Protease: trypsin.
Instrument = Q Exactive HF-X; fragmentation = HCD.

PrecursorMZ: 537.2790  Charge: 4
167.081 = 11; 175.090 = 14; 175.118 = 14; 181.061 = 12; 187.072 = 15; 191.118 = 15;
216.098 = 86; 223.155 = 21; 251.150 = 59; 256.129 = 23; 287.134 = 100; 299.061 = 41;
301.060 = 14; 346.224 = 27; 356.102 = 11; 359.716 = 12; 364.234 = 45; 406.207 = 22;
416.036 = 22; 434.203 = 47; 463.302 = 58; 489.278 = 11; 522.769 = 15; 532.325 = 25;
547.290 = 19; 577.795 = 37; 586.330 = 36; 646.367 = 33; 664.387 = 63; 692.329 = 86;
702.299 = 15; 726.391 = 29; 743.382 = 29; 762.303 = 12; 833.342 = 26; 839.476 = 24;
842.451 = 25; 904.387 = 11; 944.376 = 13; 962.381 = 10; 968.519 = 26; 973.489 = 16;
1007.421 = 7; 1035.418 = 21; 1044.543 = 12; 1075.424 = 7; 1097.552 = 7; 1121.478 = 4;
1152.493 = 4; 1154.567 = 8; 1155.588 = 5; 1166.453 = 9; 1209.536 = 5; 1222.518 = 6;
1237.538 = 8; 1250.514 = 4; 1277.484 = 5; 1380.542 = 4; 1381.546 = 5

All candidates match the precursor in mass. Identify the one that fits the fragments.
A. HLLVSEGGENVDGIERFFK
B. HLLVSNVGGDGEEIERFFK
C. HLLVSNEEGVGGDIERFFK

Selected: B, HLLVSNVGGDGEEIERFFK. Matches (b and y ions) = 5 for A, 9 for B and 6 for C.

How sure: high, 99%
Matched peaks: 187.07: GE internal, 223.16: a2, 251.15: b2, 346.22: b3-H2O, 364.23: b3, 463.30: b4, 532.33: b5-H2O, 577.80: y9^2+, 646.37: b6-H2O, 692.33: y12^2+, 726.39: y5, 839.48: y6, 968.52: y7, 1097.55: y8
Likely co-fragmented peptide: SQAFIEMETREDAMAMVDHCLKK/5 at m/z 537.45, with 216.10: b2, 287.13: b3, 434.20: b4, 547.29: b5, 743.38: y6, 842.45: y7, 973.49: y8